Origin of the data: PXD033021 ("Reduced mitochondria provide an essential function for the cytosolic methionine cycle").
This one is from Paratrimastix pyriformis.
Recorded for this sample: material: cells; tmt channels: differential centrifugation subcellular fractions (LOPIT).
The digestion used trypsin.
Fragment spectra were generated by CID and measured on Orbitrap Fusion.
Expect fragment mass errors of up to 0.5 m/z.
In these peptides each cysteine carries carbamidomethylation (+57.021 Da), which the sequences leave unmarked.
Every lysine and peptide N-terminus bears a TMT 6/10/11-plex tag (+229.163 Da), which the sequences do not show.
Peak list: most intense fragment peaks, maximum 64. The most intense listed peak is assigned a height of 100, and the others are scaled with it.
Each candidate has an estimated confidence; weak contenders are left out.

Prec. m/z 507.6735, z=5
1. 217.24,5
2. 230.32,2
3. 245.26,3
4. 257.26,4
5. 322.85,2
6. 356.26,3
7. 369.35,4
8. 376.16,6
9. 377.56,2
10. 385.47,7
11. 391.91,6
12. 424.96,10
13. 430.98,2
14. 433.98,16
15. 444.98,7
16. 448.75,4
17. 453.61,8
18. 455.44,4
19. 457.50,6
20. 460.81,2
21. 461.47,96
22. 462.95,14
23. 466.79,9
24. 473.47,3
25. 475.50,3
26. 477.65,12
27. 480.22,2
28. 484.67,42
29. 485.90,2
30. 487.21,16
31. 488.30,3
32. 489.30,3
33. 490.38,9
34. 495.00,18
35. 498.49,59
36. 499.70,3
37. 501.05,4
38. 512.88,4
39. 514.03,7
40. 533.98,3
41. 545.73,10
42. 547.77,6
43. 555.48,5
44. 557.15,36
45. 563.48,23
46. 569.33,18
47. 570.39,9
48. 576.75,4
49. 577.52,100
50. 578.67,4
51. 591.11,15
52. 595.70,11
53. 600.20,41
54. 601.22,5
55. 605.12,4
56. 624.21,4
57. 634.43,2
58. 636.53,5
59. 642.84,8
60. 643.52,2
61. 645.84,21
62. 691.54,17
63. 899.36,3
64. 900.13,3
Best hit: KGPFQHPFAAEEHIMVTH (99%)
Error: +0.2 ppm
Matched intensity: 59%
Cleavages seen: 10 of 17
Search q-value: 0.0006
From protein: Phosphoglycerate dehydrogenase (PAPYR_6384, A0ABQ8UHT1)
Position in protein: 291-308
Species: Paratrimastix pyriformis
Measured neutral mass: 2533.331 Da
Specificity: one end was not made by the enzyme
Stretches of unproven order: K1-H6, E12-H13, T17-H18
Assigned peaks:
1. 217.24,5 (unknown)
2. 230.32,2 (unknown)
3. 245.26,3 (unknown)
4. 257.26,4 (y2)
5. 322.85,2 (unknown)
6. 356.26,3 (y3)
7. 369.35,4 (unknown)
8. 376.16,6 (unknown)
9. 377.56,2 (unknown)
10. 385.47,7 (unknown)
11. 391.91,6 (unknown)
12. 424.96,10 (unknown)
13. 430.98,2 (unknown)
14. 433.98,16 (y7^2)
15. 444.98,7 (unknown)
16. 448.75,4 (unknown)
17. 453.61,8 (unknown)
18. 455.44,4 (unknown)
19. 457.50,6 (unknown)
20. 460.81,2 (unknown)
21. 461.47,96 (y12^3)
22. 462.95,14 (unknown)
23. 466.79,9 (unknown)
24. 473.47,3 (unknown)
25. 475.50,3 (unknown)
26. 477.65,12 (unknown)
27. 480.22,2 (unknown)
28. 484.67,42 (unknown)
29. 485.90,2 (unknown)
30. 487.21,16 (y4)
31. 488.30,3 (y4 M+1)
32. 489.30,3 (unknown)
33. 490.38,9 (b9^3)
34. 495.00,18 (unknown)
35. 498.49,59 (y8^2)
36. 499.70,3 (unknown)
37. 501.05,4 (unknown)
38. 512.88,4 (unknown)
39. 514.03,7 (unknown)
40. 533.98,3 (y9^2)
41. 545.73,10 (unknown)
42. 547.77,6 (unknown)
43. 555.48,5 (unknown)
44. 557.15,36 (b11^3)
45. 563.48,23 (unknown)
46. 569.33,18 (y10^2)
47. 570.39,9 (unknown)
48. 576.75,4 (unknown)
49. 577.52,100 (b6^2)
50. 578.67,4 (unknown)
51. 591.11,15 (unknown)
52. 595.70,11 (unknown)
53. 600.20,41 (y5)
54. 601.22,5 (y5 M+1)
55. 605.12,4 (unknown)
56. 624.21,4 (unknown)
57. 634.43,2 (unknown)
58. 636.53,5 (unknown)
59. 642.84,8 (y11^2)
60. 643.52,2 (unknown)
61. 645.84,21 (b13^3)
62. 691.54,17 (y12^2)
63. 899.36,3 (unknown)
64. 900.13,3 (unknown)